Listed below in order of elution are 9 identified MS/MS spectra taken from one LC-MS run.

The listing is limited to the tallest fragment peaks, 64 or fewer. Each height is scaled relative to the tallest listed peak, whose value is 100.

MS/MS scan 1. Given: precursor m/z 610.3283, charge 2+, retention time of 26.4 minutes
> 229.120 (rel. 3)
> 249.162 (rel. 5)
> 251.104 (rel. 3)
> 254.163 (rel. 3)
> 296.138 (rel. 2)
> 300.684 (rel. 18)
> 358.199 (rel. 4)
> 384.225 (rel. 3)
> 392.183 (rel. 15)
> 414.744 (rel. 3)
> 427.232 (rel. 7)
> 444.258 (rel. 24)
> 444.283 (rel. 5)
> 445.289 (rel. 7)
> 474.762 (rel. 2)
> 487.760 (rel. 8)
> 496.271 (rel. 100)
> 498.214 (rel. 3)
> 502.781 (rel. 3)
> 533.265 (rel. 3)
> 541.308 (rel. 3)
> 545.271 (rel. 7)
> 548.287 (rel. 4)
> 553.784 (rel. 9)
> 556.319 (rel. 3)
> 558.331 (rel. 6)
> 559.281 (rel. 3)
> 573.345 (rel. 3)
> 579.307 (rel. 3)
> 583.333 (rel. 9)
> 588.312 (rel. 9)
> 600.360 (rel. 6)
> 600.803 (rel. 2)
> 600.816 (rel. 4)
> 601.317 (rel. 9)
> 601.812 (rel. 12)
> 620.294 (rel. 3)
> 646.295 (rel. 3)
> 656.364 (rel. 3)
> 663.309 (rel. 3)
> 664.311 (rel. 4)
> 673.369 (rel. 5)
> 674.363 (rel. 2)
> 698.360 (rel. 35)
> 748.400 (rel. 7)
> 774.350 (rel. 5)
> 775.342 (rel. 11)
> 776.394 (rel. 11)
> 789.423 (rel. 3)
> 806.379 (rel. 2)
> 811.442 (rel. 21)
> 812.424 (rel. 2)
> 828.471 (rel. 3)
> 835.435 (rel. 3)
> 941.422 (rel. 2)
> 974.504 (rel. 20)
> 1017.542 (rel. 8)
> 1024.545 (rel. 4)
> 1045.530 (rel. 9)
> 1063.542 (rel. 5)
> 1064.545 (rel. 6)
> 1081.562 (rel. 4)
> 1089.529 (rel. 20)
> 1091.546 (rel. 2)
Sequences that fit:
- IDYLDRPTAR | 99%
Measured neutral mass: 1218.642 Da
Annotation: 229.120 b2, 254.163 internal RP, 300.684 y5^2, 358.199 y6^2, 392.183 b3, 414.744 y7^2, 427.232 y4-NH3, 444.258 y4, 487.760 b8^2, 496.271 y8^2, 545.271 y9-NH3^2, 548.287 internal YLDR, 553.784 y9^2, 583.333 y5-NH3, 600.360 y5, 601.317 precursor-H2O^2, 601.812 precursor-NH3^2, 620.294 b5, 698.360 y6-NH3, 748.400 a6, 776.394 b6, 811.442 y7-NH3, 828.471 y7, 974.504 b8, 1017.542 a9, 1045.530 b9, 1089.529 y9-NH3

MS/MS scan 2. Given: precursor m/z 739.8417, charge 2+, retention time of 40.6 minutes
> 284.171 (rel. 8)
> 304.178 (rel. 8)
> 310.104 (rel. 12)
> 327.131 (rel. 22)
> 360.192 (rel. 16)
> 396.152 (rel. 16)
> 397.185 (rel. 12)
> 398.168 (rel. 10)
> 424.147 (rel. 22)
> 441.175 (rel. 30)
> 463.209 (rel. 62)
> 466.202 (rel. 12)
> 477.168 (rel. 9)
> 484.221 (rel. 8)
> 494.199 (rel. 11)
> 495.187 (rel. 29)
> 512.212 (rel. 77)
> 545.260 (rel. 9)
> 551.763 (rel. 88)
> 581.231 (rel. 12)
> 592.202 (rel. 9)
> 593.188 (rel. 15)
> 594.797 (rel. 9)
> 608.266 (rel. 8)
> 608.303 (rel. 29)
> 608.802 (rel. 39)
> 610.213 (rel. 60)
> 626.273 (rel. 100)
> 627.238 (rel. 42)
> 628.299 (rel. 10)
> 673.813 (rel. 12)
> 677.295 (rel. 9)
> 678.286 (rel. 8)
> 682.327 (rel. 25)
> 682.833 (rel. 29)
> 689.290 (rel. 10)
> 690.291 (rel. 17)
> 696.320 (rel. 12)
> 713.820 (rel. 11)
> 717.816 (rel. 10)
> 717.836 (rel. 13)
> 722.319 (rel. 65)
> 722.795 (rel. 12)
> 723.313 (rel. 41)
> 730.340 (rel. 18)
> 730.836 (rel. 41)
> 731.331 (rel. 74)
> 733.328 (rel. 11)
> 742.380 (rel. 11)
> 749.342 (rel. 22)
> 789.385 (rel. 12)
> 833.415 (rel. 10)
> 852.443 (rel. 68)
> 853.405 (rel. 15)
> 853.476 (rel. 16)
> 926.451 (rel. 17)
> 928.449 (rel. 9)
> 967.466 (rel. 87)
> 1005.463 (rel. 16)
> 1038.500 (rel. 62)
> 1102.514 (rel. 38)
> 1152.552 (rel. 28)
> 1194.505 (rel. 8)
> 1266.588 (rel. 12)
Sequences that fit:
- DPNNADLLYC[Carbamidomethyl]QR | 99%
Measured neutral mass: 1477.669 Da
Annotation: 310.104 b3-NH3, 327.131 b3, 397.185 internal PNNA, 424.147 b4-NH3, 441.175 b4, 463.209 y3, 494.199 b5-H2O, 495.187 b5-NH3, 512.212 b5, 608.266 y4-H2O, 610.213 b6-NH3, 626.273 y4, 627.238 b6, 673.813 y11-NH3^2, 682.327 y11^2, 682.833 y11^2 13C, 722.319 b7-H2O, 730.836 precursor-H2O^2, 731.331 precursor-NH3^2, 852.443 y6, 853.405 b8, 967.466 y7, 1038.500 y8, 1152.552 y9, 1266.588 y10

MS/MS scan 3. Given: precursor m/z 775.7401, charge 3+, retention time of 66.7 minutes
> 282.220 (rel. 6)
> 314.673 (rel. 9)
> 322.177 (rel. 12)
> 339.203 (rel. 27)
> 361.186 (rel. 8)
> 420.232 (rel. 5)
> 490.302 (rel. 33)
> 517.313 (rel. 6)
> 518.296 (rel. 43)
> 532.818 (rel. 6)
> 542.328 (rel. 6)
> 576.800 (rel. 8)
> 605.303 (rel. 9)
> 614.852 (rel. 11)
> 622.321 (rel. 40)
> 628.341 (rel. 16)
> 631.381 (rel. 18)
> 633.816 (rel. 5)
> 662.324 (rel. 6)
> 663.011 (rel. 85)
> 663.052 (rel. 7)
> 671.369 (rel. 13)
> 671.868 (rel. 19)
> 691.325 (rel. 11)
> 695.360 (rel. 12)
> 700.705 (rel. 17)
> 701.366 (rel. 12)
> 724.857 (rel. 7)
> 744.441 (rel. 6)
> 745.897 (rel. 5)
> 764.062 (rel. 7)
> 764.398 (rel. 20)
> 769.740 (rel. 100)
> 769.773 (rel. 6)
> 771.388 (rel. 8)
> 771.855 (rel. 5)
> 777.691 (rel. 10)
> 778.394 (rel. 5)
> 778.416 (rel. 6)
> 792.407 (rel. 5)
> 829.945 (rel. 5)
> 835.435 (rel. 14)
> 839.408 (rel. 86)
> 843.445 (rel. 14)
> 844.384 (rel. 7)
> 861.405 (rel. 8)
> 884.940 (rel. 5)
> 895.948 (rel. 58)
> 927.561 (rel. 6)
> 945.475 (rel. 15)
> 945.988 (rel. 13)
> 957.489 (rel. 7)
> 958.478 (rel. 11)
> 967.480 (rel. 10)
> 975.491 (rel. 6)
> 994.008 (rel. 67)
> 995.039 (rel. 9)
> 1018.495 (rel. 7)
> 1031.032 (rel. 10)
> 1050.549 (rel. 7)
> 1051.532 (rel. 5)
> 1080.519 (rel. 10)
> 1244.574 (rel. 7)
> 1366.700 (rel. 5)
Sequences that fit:
- QPIPVLPTVHYNMGGVPTNYK | 90%
Measured neutral mass: 2324.198 Da
Annotation: 322.177 b3-NH3, 339.203 b3, 517.313 b5-H2O, 518.296 b5-NH3, 532.818 b10-H2O^2, 622.321 y5, 631.381 b6-NH3, 663.011 y18^3, 671.369 b12-H2O^2, 671.868 b12-NH3^2, 700.705 y19^3, 745.897 b13^2, 769.740 precursor-H2O^3, 778.416 y7, 835.435 y8, 839.408 y15^2, 843.445 b16-H2O^2, 895.948 y16^2, 927.561 b9-H2O, 945.475 y17^2, 994.008 y18^2, 1050.549 y19^2, 1080.519 y10

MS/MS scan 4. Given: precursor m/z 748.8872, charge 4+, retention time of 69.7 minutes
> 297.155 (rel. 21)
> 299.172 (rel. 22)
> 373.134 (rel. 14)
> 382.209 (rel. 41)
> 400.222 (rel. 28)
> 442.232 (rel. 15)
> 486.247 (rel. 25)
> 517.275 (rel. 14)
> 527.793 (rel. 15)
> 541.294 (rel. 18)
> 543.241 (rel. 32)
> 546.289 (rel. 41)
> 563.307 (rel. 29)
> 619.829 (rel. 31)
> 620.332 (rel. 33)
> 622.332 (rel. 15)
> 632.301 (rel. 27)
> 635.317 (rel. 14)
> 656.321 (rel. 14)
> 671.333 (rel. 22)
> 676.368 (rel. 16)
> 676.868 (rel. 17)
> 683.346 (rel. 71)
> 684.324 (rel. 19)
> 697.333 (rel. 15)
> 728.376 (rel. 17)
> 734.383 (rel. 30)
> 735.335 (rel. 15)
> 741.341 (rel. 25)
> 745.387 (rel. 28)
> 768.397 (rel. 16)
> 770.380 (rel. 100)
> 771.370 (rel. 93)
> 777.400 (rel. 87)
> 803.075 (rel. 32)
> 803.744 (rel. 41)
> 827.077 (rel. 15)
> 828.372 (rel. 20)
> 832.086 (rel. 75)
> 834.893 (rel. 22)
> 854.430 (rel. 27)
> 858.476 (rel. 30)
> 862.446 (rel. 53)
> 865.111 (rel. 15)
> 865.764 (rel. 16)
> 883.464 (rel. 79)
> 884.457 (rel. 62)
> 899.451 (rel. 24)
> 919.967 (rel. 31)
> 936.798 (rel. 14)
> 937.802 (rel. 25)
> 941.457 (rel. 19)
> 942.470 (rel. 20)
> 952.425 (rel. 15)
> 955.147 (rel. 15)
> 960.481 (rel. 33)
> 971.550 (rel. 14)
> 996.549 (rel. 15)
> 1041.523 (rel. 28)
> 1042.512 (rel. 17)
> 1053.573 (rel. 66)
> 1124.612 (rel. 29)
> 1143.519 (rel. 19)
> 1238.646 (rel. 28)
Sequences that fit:
- IANTVSPDKDIDGLSDLNAGLLSHGNLDK | 99%
Measured neutral mass: 2991.520 Da
Annotation: 299.172 b3, 382.209 b4-H2O, 400.222 b4, 442.232 y8^2, 546.289 y5, 619.829 y12^2, 620.332 y12^2 13C, 635.317 b12^2, 676.368 y13^2, 676.868 y13^2 13C, 683.346 y6, 684.324 internal PDKDID, 768.397 y15-H2O^2, 770.380 y7, 777.400 y15^2, 803.075 y23^3, 832.086 y24^3, 862.446 y17^2, 865.111 y25^3, 883.464 y8, 919.967 y18^2, 936.798 y27^3, 960.481 y28^3, 996.549 y9, 1041.523 b10, 1053.573 y10, 1124.612 y11, 1238.646 y12

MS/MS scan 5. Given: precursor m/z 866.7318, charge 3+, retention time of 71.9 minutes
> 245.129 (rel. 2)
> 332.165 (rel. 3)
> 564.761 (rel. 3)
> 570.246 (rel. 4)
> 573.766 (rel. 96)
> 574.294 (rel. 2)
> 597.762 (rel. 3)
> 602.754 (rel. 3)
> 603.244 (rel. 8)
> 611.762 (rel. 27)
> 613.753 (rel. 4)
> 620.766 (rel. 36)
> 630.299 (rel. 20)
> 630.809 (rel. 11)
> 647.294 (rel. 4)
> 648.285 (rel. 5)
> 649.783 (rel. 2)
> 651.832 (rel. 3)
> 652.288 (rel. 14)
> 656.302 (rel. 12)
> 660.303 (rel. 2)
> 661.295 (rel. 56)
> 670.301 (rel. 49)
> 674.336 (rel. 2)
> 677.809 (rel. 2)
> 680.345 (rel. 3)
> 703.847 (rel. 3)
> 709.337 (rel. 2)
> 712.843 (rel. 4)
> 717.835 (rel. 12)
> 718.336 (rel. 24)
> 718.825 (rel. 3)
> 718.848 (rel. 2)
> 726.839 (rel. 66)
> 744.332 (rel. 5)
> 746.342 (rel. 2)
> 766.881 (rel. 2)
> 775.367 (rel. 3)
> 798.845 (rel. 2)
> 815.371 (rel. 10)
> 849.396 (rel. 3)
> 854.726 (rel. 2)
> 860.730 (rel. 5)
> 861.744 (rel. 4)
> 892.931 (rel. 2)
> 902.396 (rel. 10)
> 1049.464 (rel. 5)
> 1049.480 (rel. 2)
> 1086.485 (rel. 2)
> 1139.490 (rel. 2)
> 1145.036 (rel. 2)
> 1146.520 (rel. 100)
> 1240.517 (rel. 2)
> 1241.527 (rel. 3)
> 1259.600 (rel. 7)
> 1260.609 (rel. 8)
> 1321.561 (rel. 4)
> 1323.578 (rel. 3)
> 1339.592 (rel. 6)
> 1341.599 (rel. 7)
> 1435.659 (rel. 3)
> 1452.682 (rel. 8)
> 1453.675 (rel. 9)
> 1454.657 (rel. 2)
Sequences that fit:
- QWIDEHDSGATVIPFSANYEYR | 90%
Measured neutral mass: 2597.174 Da
Annotation: 245.129 internal PF, 564.761 y9-H2O^2, 570.246 b10^2, 573.766 y9^2, 611.762 b11-H2O^2, 620.766 b11^2, 630.299 y4, 661.295 b12-H2O^2, 670.301 b12^2, 717.835 b13-H2O^2, 718.336 b13-NH3^2, 726.839 b13^2, 744.332 y5, 775.367 b14^2, 815.371 y6, 860.730 precursor-H2O^3, 902.396 y7, 1049.464 y8, 1139.490 b10, 1146.520 y9, 1240.517 b11, 1241.527 b11 13C, 1259.600 y10, 1260.609 y10 13C, 1321.561 b12-H2O, 1339.592 b12, 1435.659 b13-NH3, 1452.682 b13, 1453.675 b13 13C

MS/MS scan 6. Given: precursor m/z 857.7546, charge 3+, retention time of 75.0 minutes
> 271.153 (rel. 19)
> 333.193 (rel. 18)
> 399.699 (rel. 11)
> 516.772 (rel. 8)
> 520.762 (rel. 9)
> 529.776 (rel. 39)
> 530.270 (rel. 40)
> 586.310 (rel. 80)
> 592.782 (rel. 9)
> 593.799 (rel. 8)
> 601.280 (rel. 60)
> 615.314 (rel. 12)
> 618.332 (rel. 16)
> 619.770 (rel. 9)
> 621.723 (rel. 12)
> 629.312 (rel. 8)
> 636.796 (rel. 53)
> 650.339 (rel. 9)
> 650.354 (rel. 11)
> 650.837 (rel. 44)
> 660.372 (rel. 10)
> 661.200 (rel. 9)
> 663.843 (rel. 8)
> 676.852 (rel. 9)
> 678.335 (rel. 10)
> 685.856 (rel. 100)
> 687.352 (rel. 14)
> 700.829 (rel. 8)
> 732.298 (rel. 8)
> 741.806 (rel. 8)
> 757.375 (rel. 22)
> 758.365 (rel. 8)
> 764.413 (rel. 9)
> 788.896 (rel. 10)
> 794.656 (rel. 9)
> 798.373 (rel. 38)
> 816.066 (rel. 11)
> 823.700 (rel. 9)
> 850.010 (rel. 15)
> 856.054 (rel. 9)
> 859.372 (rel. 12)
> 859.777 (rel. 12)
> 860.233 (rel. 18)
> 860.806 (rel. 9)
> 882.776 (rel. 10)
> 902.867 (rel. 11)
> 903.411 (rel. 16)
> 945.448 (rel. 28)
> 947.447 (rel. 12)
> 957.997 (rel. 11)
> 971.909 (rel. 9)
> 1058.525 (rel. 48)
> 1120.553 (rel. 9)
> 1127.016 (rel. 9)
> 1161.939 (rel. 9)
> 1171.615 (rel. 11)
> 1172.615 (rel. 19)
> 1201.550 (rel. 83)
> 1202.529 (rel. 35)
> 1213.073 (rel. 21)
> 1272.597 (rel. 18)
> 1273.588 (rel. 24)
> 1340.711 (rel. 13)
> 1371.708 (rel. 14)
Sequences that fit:
- RNPSDIDFILQAPDQQDEGVWK | 90%
Measured neutral mass: 2570.242 Da
Annotation: 271.153 b2, 333.193 y2, 520.762 b9-H2O^2, 529.776 b9^2, 586.310 b10^2, 601.280 y10^2, 618.332 y5, 636.796 y11^2, 650.339 b11^2, 676.852 b12-H2O^2, 685.856 b12^2, 700.829 y12^2, 757.375 y13^2, 798.373 b7, 945.448 b8, 1058.525 b9, 1171.615 b10, 1201.550 y10, 1213.073 b21^2, 1272.597 y11

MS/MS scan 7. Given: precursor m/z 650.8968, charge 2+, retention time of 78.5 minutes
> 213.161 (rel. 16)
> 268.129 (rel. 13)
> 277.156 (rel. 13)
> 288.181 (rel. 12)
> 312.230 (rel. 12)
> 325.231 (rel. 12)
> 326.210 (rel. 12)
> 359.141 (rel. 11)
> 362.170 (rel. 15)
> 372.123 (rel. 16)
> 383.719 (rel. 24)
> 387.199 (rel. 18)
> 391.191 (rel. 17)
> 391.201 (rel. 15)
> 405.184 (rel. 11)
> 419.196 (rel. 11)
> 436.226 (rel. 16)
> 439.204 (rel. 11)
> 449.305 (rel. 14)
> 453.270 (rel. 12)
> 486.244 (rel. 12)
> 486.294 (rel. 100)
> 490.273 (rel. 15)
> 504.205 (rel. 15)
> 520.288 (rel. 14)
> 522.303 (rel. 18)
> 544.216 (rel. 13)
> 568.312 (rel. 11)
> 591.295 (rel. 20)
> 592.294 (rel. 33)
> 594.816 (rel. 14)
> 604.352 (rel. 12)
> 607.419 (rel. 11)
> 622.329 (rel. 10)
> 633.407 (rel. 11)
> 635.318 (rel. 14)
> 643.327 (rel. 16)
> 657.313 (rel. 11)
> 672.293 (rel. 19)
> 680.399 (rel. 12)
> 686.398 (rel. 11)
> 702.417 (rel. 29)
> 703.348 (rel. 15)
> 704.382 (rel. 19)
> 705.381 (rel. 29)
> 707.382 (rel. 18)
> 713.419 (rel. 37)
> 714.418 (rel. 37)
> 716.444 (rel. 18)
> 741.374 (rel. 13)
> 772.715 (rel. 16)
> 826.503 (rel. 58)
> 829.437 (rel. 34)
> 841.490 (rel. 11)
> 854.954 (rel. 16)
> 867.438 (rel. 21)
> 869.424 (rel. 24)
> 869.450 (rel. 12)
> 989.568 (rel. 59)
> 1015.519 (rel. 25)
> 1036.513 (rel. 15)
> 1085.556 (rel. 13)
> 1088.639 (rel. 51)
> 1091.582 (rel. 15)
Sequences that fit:
- VLVYLNIPELK | 99%
Measured neutral mass: 1299.779 Da
Annotation: 213.161 b2, 312.230 b3, 391.201 internal YLN, 453.270 internal IPEL, 486.294 y4, 702.417 b6, 713.419 y6, 826.503 y7, 989.568 y8, 1088.639 y9

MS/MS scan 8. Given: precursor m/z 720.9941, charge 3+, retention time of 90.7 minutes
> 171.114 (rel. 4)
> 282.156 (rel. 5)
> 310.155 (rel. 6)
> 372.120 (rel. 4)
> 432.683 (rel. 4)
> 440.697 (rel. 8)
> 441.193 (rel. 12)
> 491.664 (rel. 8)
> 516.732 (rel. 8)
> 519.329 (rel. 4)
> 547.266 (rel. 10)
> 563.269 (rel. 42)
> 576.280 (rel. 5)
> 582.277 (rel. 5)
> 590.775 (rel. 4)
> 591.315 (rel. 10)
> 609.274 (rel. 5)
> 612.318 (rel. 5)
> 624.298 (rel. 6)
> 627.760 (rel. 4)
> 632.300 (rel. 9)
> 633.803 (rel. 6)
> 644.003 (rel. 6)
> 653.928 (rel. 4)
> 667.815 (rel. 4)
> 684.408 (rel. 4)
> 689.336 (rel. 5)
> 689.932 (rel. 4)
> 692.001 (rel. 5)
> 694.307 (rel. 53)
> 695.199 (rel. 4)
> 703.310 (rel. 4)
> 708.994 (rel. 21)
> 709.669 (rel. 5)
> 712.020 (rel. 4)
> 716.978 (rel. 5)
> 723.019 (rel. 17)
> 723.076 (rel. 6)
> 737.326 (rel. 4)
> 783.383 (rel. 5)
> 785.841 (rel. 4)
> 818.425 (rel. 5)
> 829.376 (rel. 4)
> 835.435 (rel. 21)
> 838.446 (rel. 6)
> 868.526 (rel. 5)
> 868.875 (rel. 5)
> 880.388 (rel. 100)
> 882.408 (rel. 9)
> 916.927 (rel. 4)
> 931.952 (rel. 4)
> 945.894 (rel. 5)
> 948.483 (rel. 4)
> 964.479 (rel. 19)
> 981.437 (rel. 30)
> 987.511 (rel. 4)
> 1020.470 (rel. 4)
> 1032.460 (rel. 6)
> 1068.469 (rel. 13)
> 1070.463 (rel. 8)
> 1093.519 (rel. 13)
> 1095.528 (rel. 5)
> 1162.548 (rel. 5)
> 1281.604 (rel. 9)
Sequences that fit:
- KAFVEM[Oxidation]LEESTWMDDVSK | 90%
Measured neutral mass: 2159.960 Da
Annotation: 440.697 y7^2, 547.266 b9^2, 563.269 y5, 590.775 b10^2, 632.300 b11-H2O^2, 694.307 y6, 835.435 b7, 880.388 y7, 964.479 b8, 981.437 y8, 1068.469 y9, 1093.519 b9, 1162.548 b10-H2O, 1281.604 b11

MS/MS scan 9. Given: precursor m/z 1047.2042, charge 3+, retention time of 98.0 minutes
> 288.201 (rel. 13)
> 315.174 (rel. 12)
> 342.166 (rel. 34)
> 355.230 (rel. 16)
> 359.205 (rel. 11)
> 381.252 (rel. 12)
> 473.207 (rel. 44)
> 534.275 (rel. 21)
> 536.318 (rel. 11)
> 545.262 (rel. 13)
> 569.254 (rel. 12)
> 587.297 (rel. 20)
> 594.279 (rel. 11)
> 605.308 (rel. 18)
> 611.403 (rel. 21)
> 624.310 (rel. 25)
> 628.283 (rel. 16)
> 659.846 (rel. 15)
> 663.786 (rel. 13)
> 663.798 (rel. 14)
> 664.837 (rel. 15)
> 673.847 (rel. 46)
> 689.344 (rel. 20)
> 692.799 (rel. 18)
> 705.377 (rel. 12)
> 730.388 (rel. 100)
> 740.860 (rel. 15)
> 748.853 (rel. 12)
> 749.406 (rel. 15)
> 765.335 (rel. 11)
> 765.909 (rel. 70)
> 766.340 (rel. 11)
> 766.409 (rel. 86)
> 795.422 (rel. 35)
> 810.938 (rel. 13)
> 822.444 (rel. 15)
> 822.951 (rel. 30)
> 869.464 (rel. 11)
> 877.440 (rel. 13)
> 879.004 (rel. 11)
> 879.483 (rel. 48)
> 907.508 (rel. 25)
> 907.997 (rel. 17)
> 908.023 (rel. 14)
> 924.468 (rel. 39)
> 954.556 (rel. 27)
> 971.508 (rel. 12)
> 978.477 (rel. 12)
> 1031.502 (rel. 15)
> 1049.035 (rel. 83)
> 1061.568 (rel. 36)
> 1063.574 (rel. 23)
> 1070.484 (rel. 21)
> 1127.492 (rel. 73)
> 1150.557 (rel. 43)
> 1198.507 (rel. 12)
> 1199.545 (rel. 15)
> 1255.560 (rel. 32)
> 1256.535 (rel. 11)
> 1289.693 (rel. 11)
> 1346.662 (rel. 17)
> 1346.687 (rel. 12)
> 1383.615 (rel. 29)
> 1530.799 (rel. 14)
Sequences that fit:
- IPENLEIEPEPVVAIIGAGAGGFTC[Carbamidomethyl]ADMLR | 90%
Measured neutral mass: 3138.591 Da
Annotation: 288.201 y2, 534.275 y4, 587.297 y5-H2O, 605.308 y5, 628.283 y12^2, 663.798 y13^2, 748.853 y15^2, 765.335 y6, 766.340 y6 13C, 1070.484 y9, 1127.492 y10, 1255.560 y12, 1383.615 y14, 1530.799 b14

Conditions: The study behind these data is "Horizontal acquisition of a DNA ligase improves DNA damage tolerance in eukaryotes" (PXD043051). The biological source of the sample is Adineta vaga. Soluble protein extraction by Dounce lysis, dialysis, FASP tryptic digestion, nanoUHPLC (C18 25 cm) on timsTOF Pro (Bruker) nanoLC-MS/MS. Sample details: material: whole animal soluble protein extract. The peptides result from digestion with trypsin. The instrument used was timsTOF Pro.